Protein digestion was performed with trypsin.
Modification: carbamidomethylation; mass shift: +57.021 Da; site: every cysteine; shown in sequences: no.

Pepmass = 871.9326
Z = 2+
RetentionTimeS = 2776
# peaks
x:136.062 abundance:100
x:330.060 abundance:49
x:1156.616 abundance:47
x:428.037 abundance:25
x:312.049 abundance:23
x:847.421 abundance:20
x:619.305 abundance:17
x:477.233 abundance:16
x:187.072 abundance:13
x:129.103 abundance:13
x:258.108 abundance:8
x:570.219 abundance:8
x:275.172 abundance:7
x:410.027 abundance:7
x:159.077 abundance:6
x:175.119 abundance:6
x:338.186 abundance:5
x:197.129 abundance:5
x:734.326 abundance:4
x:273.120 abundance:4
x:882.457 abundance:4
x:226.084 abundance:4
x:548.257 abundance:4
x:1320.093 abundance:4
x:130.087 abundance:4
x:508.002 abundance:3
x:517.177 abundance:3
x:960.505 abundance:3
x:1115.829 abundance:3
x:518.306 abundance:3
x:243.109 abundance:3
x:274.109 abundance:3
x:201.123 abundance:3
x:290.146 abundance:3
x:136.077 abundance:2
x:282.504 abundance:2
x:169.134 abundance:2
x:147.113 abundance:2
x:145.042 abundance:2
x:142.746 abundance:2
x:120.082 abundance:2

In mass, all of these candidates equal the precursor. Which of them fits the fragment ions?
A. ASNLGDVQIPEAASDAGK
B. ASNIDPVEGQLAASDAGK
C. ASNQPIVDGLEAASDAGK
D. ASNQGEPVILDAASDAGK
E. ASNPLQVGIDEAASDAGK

Select D (ASNQGEPVILDAASDAGK). Compare the matched b and y ions: 7 for A, 7 for B, 7 for C, 11 for D and 7 for E.

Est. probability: 99%
Peak identities:
147.113	y1
275.172	y3
477.233	y5
548.257	y6
619.305	y7
734.326	y8
847.421	y9
960.505	y10
1156.616	y12
159.077	b2
273.120	b3
129.103	y1-H2O
130.087	y1-NH3
570.219	b6-NH3
258.108	int. DAA